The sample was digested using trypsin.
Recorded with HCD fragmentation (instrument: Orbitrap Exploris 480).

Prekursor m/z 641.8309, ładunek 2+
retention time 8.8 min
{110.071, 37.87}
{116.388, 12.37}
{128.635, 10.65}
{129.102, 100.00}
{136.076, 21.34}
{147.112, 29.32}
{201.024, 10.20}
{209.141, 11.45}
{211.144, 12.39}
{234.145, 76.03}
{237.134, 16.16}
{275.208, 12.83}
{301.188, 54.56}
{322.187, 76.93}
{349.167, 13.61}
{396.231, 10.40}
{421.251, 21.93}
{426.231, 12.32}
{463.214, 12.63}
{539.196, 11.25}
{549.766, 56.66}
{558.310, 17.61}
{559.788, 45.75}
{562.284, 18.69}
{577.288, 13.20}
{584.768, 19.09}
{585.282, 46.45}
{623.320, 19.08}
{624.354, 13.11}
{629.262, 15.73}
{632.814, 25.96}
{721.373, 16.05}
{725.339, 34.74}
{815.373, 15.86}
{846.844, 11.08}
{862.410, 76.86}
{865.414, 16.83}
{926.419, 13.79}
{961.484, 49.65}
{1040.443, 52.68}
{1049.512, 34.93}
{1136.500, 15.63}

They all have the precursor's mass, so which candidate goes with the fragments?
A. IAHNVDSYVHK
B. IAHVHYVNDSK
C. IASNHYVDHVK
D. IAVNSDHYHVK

B. b and y ions matched in the spectrum: 5 for A, 15 for B, 3 for C and 3 for D.

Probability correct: 0.99
Explained peaks: 110.071 is immonium H; 129.102 is y1-H2O; 136.076 is immonium Y; 147.112 is y1; 234.145 is y2; 237.134 is int HV; 322.187 is b3; 349.167 is y3; 421.251 is b4; 463.214 is y4; 549.766 is y9²⁺; 558.310 is b5; 562.284 is y5; 585.282 is y10²⁺; 632.814 is p-H2O²⁺; 721.373 is b6; 725.339 is y6; 862.410 is y7; 961.484 is y8; 1049.512 is b9